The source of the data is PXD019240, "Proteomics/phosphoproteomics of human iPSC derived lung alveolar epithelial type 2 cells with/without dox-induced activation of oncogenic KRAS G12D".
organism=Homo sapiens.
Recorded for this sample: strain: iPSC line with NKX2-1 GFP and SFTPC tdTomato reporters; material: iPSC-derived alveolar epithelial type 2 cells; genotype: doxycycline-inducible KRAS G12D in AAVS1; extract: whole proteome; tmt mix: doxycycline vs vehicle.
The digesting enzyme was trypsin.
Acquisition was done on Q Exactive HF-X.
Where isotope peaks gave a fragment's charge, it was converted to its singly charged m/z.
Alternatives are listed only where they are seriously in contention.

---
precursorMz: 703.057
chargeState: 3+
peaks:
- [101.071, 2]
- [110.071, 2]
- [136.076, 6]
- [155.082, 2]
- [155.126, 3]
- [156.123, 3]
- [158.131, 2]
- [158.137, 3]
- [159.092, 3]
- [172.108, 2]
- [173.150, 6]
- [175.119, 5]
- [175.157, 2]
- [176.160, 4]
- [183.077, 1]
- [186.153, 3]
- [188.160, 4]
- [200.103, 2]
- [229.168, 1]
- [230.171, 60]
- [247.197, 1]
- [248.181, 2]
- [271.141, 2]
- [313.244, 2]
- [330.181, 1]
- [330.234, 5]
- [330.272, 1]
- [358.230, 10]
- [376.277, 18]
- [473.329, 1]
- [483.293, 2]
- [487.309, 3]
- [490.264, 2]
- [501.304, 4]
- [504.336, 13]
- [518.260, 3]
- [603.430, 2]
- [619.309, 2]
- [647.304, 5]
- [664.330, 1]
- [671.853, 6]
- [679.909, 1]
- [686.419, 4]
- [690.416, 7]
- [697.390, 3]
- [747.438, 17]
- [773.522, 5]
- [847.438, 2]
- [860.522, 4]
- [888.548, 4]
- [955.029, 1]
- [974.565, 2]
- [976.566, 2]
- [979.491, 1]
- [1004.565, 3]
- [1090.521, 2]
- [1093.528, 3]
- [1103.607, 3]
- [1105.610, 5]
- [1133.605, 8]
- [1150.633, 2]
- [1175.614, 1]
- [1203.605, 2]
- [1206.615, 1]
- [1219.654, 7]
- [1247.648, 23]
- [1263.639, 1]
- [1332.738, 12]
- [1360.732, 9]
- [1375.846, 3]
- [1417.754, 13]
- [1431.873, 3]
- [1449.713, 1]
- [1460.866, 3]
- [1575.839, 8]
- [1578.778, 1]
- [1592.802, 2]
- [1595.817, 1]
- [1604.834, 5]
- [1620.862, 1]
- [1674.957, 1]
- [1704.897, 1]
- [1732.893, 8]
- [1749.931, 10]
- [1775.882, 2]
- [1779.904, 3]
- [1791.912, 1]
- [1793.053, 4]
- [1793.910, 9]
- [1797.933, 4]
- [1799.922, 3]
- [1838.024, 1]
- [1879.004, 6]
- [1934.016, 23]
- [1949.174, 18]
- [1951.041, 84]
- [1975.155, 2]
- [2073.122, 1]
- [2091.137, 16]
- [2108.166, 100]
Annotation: 376.277 (y1), 504.336 (y2), 690.416 (y3), 747.438 (y4), 860.522 (y5), 974.565 (y6), 1103.607 (y7), 1460.866 (y8), 1749.931 (y10), 358.230 (b1), 518.260 (b2), 647.304 (b3), 1004.565 (b4), 1133.605 (b5), 1247.648 (b6), 1360.732 (b7), 1417.754 (b8), 487.309 (y2-NH3), 330.234 (a1), 490.264 (a2), 619.309 (a3), 976.566 (a4), 1105.610 (a5), 1219.654 (a6), 1332.738 (a7), 697.390 (parent-NH3+++), 101.071 (imm. Q), 159.092 (imm. W), 230.171 (intact tag)
Plausible peptides:
  (+229.16)-QC(+57.02)EK(+229.16)ENLGWQK(+229.16) [secure]
PTMs: a TMT 6/10/11-plex tag on the N-terminus, carbamidomethylation on C2, a TMT 6/10/11-plex tag on K4 and a TMT 6/10/11-plex tag on K11
Chemical formula: C84[13C]12H154N21[15N]3O26S
Share of listed intensity explained: 38%
Species: Homo sapiens
Measured neutral mass: 2106.149 Da
Residues whose order the peaks leave open: none